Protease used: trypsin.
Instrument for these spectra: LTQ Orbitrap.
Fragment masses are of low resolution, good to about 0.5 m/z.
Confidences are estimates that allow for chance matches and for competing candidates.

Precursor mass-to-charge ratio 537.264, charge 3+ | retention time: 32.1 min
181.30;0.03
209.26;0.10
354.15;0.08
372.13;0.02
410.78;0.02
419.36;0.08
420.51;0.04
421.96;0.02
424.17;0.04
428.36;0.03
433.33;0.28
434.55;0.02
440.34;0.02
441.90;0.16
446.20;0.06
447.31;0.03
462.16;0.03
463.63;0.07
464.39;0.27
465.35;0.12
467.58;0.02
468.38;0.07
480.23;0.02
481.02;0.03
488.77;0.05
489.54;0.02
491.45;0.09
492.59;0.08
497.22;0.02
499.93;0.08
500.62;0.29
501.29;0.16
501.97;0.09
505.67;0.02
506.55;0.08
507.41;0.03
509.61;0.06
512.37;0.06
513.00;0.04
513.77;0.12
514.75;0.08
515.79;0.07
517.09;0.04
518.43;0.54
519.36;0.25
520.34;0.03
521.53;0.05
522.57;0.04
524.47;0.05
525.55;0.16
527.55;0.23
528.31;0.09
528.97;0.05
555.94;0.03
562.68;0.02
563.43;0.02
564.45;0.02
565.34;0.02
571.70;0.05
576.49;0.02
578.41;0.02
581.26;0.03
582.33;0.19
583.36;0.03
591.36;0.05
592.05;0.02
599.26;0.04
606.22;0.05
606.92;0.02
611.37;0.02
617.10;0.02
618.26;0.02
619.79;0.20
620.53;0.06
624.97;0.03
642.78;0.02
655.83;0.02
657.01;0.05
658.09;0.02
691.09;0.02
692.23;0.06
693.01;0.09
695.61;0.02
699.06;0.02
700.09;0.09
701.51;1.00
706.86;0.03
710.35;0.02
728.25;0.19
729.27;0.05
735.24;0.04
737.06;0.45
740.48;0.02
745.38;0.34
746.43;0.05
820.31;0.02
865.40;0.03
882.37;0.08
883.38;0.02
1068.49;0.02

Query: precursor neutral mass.
Mass (neutral) 1608.770 Da, computed as (m/z − 1.00728) × 3.

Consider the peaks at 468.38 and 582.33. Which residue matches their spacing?
For a gap of 113.95, the match is asparagine (N), with residue mass 114.04.

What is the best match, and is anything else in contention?
HAYGLGEHYNSVTR[+6.0201] - 0.99

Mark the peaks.
209.26 = b2, 372.13 = b3, 433.33 = b8++, 441.90 = y7++, 468.38 = y4, 582.33 = y5, 583.36 = y5 13C, 591.36 = y10++, 599.26 = b6, 619.79 = y11++, 701.51 = y12++, 728.25 = b7, 729.27 = b7 13C, 737.06 = y13++, 745.38 = y6, 746.43 = y6 13C, 865.40 = b8, 882.37 = y7, 883.38 = y7 13C, 1068.49 = y9

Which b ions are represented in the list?
b2, b3, b6, b7 and b8.

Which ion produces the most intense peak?
For m/z 701.51, the assignment is y12++: the last 12 residues (YGLGEHYNSVTR), charge 2+.